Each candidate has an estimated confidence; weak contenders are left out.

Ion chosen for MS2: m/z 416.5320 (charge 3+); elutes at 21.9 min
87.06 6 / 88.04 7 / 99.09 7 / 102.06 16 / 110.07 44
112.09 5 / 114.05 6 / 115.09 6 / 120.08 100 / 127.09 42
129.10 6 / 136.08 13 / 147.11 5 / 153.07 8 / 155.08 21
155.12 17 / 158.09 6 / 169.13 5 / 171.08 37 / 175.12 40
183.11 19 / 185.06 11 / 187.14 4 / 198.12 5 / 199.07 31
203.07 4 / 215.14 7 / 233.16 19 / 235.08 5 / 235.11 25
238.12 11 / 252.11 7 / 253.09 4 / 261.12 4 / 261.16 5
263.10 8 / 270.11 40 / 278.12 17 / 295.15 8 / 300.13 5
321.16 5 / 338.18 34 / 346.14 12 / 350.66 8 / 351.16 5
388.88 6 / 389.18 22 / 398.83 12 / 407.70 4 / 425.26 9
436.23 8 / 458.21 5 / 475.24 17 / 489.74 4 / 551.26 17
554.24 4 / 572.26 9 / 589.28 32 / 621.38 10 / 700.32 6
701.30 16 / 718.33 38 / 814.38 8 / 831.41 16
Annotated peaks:
y1: 175.12
y2: 338.18
y3: 475.24
y3++: 238.12
y4: 589.28
y4++: 295.15
y5: 718.33
y6: 831.41
y7++: 489.74
b2: 155.08
b3: 270.11
y1-NH3: 158.09
y2-NH3: 321.16
y3-NH3: 458.21
y4-NH3: 572.26
y5-H2O: 700.32
y5-NH3: 701.30
y5-H2O++: 350.66
y5-NH3++: 351.16
y6-NH3: 814.38
y6-NH3++: 407.70
a2: 127.09
int. FL-CO: 233.16
int. DF-CO: 235.11
int. NH: 252.11
int. FL: 261.16
int. DF: 263.10
N immonium: 87.06
D immonium: 88.04
E immonium: 102.06
H immonium: 110.07
R-NH3 immonium: 112.09
F immonium: 120.08
Y immonium: 136.08
Suggested sequence: [Delta:H(2)C(2)]-AGDFLENHYR
Conf.: 90%
Modifications: an acetaldehyde adduct on the N-terminus | Share of listed intensity explained: 67% | Backbone bonds with an ion: 8 of 9 | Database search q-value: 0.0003 | From protein: Complement C3 (C3, Q2UVX4) | Position in protein: 1171-1180 | Protein's organism: Bos taurus | Stretches of unproven order: A1-G2

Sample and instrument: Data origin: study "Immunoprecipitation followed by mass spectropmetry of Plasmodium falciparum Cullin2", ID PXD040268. The sample derives from Plasmodium falciparum 3D7. The sample: material: asexual blood-stage parasites (saponin-isolated); genotype: PfCullin-2-cDDHA knock-in (HA-tagged); treatment: bait PfCullin-2-HA; extract: anti-HA immunoprecipitate. Digested with trypsin. Fragmentation: HCD; instrument: Q Exactive HF.